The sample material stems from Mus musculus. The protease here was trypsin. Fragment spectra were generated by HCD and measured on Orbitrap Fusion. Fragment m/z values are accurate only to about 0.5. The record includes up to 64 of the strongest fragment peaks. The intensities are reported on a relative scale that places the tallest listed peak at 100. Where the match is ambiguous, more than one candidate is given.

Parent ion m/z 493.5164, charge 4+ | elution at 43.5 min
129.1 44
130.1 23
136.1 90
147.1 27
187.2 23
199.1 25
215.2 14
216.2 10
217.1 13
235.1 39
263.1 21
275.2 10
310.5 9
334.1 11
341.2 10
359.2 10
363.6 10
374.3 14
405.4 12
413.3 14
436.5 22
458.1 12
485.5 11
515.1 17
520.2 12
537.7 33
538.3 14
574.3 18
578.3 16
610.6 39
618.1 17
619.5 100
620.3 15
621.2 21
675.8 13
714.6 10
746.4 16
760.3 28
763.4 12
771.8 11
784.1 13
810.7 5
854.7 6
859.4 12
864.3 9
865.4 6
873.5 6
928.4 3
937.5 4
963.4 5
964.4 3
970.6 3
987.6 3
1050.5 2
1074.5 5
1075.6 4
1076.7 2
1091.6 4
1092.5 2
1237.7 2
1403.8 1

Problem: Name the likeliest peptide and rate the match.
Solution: YVAADTLYSQIKEDVKK - 99%

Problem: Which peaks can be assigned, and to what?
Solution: {"129.1": "y1-H2O", "136.1": "imm Y", "147.1": "y1", "235.1": "a2", "263.1": "b2", "275.2": "y2", "334.1": "b3", "374.3": "y3", "413.3": "y10^3", "485.5": "y8-H2O^2", "520.2": "b5", "537.7": "y9^2", "619.5": "y10^2", "621.2": "b6", "675.8": "y11^2", "746.4": "y6", "784.1": "y13^2", "859.4": "y7", "970.6": "y8-NH3", "987.6": "y8", "1074.5": "y9", "1075.6": "y9 13C", "1237.7": "y10"}